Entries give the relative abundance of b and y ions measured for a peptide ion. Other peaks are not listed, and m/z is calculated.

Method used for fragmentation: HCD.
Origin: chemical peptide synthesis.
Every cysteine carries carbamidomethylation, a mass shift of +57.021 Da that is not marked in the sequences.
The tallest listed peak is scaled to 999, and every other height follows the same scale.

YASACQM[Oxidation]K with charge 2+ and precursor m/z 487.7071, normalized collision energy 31
147.113 163 y1
235.108 999 b2
294.148 386 y2
322.140 337 b3
370.657 30 y6++
406.175 18 y7++
422.207 248 y3
653.275 213 y5

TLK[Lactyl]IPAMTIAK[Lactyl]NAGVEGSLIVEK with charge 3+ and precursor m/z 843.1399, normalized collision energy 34
147.113 112 y1
215.139 110 b2
276.155 148 y2
313.200 5 b5++
375.224 307 y3
414.238 7 b7++
415.255 999 b3
464.762 19 b8++
487.282 5 y9++
488.308 176 y4
521.304 5 b9++
528.339 262 b4
601.392 68 y5
625.392 12 b5
656.881 4 b11++
688.424 47 y6
696.429 51 b6
708.391 7 y13++
745.445 260 y7
827.466 90 b15++
827.470 90 b7
874.488 351 y8
928.517 116 b8
973.556 104 y9
1000.540 26 y19++
1030.578 498 y10
1041.601 30 b9
1101.615 202 y11
1112.638 66 b10
1215.658 248 y12
1415.774 69 y13
1486.811 82 y14
1599.895 11 y15
1700.943 7 y16

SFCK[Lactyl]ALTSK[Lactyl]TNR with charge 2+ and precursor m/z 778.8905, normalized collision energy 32
175.119 430 y1
235.108 160 b2
289.162 70 y2
390.210 206 y3
440.715 7 b7++
590.326 285 y4
661.840 11 y10++
677.358 253 y5
691.835 25 b11++
778.405 999 y6
779.376 119 b6
891.489 622 y7
962.527 798 y8
1162.643 136 y9

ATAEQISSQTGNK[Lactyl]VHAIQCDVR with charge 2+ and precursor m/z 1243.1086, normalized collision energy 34
173.092 190 b2
175.119 321 y1
274.187 999 y2
501.230 207 b5

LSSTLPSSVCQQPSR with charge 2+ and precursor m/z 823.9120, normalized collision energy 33
175.119 347 y1
201.123 166 b2
359.204 171 y3
389.203 110 b4
487.262 40 y4
573.272 87 y10++
615.321 41 y5
775.352 124 y6
874.420 37 y7
961.452 52 y8
1048.484 98 y9
1145.537 999 y10

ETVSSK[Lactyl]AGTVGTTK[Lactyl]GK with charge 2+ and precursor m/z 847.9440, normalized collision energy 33
147.113 618 y1
204.134 452 y2
231.098 650 b2
404.250 311 y3
432.245 508 y8++
505.298 536 y4
663.367 687 y6
732.899 553 y14++
762.436 417 y7
863.483 202 y8
920.505 999 y9
991.542 887 y10
1191.658 242 y11
1365.722 228 y13

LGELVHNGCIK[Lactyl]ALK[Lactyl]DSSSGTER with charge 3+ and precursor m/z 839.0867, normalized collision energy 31
171.113 28 b2
175.119 409 y1
275.135 17 y5++
300.155 88 b3
304.162 72 y2
325.187 21 b6++
382.208 12 b7++
405.209 37 y3
462.231 202 y4
490.735 202 b9++
512.308 50 b5
519.739 155 y9++
549.263 170 y5
576.281 13 y10++
611.799 74 y11++
636.295 268 y6
649.367 41 b6
682.853 26 b12++
711.857 72 y12++
723.327 407 y7
763.410 84 b7
820.431 24 b8
838.354 999 y8
1038.470 635 y9
1052.010 68 y18++
1093.546 42 b10
1151.554 455 y10
1222.591 535 y11
1364.699 10 b12
1422.707 32 y12

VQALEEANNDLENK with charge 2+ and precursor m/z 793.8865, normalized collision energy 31
147.113 101 y1
228.134 999 b2
261.156 202 y2
299.171 741 b3
390.198 143 y3
412.255 71 b4
503.282 125 y4
541.298 25 b5
588.262 2 y10++
618.309 63 y5
644.804 2 y11++
670.341 17 b6
732.352 80 y6
741.378 6 b7
744.352 12 y13++
846.395 186 y7
855.421 2 b8
917.432 278 y8
969.464 2 b9
1046.475 182 y9
1084.491 9 b10
1175.517 308 y10
1197.575 2 b11
1288.602 167 y11
1359.639 493 y12

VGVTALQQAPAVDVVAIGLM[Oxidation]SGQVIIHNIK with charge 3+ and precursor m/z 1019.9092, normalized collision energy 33
147.113 270 y1
157.097 419 b2
256.166 507 b3
260.197 173 y2
357.213 149 b4
374.240 374 y3
428.250 300 b5
511.299 800 y4
624.383 585 y5
669.393 208 b7
737.467 215 y6
797.452 205 b8
868.489 766 b9
1021.615 240 y9
1095.619 243 y21++
1108.647 450 y10
1250.674 616 b13
1255.683 278 y11
1368.767 156 y12
1425.788 999 y13
1538.872 238 y14
1609.909 487 y15
1708.978 245 y16

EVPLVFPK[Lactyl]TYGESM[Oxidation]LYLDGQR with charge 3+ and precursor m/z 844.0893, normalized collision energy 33
175.119 898 y1
229.118 189 b2
238.117 147 y4++
303.178 114 y2
326.171 191 b3
360.199 830 y3
439.255 188 b4
475.226 402 y4
588.310 377 y5
751.373 999 y6
864.457 618 y7
923.438 154 y15++
1011.493 300 y8
1098.525 231 y9
1284.589 211 y11
1548.700 290 y13

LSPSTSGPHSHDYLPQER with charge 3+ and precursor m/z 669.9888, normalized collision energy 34
175.119 291 y1
201.123 245 b2
265.140 92 y4++
529.273 786 y4
572.773 87 y9++
573.288 28 b6
641.302 65 y10++
642.357 154 y5
689.829 192 y11++
718.339 168 y12++
761.855 414 y13++
805.420 410 y6
812.379 589 y14++
855.895 999 y15++
904.422 545 y16++
920.447 281 y7
947.938 114 y17++
1057.506 231 y8
1144.538 252 y9
1281.597 58 y10

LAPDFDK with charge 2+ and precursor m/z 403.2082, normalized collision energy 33
147.113 432 y1
185.128 69 b2
262.140 69 y2
311.148 61 y5++
346.666 14 y6++
409.208 104 y3
524.235 96 y4
621.288 120 y5
659.304 39 b6
692.325 999 y6